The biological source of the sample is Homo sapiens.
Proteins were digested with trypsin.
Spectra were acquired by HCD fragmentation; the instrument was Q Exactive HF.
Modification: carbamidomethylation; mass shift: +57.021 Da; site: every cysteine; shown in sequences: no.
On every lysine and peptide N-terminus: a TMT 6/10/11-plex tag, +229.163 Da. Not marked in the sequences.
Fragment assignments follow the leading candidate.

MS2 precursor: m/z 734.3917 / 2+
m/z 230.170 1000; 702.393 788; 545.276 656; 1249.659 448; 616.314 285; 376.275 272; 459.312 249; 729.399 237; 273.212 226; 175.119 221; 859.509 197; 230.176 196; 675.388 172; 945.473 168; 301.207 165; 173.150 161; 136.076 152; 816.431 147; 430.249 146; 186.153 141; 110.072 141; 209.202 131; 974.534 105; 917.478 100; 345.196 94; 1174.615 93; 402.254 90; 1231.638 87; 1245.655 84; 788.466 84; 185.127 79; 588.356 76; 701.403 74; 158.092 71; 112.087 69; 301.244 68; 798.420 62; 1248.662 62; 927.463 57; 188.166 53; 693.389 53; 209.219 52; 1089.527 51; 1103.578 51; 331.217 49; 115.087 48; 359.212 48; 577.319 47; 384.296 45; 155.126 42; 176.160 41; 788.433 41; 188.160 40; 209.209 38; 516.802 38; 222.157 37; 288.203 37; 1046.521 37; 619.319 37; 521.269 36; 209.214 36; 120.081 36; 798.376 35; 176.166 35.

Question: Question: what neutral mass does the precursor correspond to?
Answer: It is 1466.769 Da, since (m/z − 1.00728) × 2 gives that value.

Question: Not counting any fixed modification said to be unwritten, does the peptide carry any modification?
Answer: Yes - oxidation on M8.

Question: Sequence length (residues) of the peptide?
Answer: The peptide has 9 residues.

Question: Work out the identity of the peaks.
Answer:
230.170,cleaved tag
273.212,a1
301.207,b1
376.275,y1
402.254,a2
430.249,b2
459.312,y2-CH4SO
545.276,b3
588.356,y3-CH4SO
616.314,b4
675.388,y4-CH4SO
701.403,a5
702.393,precursor-CH4SO^2+
729.399,b5
788.433,a6
788.466,y5-CH4SO
798.420,b6-H2O
816.431,b6
859.509,y6-CH4SO
917.478,a7
927.463,b7-H2O
945.473,b7
974.534,y7-CH4SO
1103.578,y8-CH4SO

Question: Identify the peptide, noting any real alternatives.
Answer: AEDALSEM(+15.99)K
P(correct): 0.99